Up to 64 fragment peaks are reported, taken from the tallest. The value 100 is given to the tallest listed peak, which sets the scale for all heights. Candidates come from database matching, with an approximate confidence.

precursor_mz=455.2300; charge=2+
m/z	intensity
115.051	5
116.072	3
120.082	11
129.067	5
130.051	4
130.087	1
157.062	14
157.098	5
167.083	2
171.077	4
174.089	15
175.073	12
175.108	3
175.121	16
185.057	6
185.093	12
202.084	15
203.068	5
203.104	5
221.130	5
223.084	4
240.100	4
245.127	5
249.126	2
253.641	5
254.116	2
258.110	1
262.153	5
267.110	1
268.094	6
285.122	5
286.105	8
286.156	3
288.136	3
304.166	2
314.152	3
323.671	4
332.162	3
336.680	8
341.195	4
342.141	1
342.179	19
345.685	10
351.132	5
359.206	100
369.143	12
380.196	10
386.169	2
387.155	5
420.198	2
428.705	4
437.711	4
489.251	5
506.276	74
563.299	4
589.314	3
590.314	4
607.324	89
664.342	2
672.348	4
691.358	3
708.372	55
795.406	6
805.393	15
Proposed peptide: none found
Observed mass: 908.445 Da

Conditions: The sample was taken from Homo sapiens. Enzymatic digestion was performed using trypsin. For these spectra the fragmentation method was HCD.